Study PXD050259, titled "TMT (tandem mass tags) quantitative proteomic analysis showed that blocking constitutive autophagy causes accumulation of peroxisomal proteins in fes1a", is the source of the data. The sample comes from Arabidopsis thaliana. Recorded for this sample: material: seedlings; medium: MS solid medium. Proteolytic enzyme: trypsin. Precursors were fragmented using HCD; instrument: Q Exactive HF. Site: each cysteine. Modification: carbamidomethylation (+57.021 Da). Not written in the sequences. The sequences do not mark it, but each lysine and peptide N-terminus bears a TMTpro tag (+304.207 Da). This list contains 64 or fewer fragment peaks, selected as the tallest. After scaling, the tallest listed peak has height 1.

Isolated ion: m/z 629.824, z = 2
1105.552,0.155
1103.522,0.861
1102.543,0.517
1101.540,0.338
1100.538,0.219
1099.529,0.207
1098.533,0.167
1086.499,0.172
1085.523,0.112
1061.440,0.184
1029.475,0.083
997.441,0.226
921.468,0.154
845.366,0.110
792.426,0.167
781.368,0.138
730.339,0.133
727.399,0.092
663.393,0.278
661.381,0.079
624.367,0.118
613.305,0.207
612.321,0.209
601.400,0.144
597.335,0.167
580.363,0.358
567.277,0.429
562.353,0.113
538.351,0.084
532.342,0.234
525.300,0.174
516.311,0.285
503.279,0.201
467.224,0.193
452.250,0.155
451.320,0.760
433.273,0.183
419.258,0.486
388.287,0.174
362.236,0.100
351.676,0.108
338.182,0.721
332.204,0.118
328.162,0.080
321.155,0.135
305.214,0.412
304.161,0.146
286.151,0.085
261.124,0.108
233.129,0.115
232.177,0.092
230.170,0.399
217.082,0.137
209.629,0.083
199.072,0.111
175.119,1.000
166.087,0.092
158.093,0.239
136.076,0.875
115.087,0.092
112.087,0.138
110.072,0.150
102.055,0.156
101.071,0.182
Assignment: GAVMEEYR
Confidence: very high
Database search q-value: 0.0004
Residues whose order the peaks leave open: M4-E5
Fragment matches: 175.119 y1; 136.076 imm. Y; 338.182 y2; 305.214 cleaved tag; 158.093 y1-NH3; 532.342 b3; 467.224 y3; 433.273 b2; 792.426 b5; 102.055 imm. E; 921.468 b6; 112.087 imm. R-NH3; 321.155 y2-NH3; 362.236 b1
Probably mixed in: M(ox)DYDTDVM(ox)EK [z=3] - 451.320 y1; 567.277 b2; 580.363 y2; 727.399 y3; 730.339 b3; 845.366 b4; 1061.440 b6